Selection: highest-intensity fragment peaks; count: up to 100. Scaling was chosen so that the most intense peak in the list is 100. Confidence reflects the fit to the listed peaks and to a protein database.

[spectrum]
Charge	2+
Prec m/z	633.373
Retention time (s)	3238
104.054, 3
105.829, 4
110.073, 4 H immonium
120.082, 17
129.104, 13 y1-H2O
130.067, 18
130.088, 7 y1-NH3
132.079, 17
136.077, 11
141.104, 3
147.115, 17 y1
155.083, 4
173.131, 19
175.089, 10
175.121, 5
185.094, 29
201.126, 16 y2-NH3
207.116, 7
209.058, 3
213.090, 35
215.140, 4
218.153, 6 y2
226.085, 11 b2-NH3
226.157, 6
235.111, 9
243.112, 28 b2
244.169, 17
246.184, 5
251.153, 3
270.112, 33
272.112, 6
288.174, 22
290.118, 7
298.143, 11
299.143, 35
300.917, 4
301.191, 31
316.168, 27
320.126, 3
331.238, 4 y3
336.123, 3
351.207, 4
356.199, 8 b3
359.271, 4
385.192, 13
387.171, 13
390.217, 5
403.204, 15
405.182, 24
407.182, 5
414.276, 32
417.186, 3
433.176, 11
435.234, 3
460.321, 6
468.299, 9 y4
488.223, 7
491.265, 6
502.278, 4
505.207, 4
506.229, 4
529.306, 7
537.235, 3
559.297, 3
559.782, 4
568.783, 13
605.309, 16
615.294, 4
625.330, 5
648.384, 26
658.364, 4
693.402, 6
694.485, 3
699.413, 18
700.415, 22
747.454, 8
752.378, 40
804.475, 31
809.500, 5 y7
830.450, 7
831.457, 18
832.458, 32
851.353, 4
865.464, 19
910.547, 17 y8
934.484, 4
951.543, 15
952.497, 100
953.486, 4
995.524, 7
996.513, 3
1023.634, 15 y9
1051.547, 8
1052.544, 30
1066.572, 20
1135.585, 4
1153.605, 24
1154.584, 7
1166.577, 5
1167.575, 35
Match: NQLTDLIHLAK
Confidence: 0.90
Chemical formula: C56H96N16O17
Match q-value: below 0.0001
Residues whose order the peaks leave open: N1-Q2, D5-I7
Further peaks fit a co-eluting peptide: ISDFGVGMTLVK/2 at m/z 633.85, with 246.18 [y2] | 359.27 [y3] | 460.32 [y4] | 648.38 [y6] | 747.45 [y7] | 804.48 [y8] | 951.54 [y9] | 1066.57 [y10] | 1153.61 [y11]

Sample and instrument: The sample: material: bacterial cells; medium: meat simulation medium; time: exponential growth phase. The digestion used trypsin. Spectra were recorded on Q Exactive HF-X using HCD fragmentation.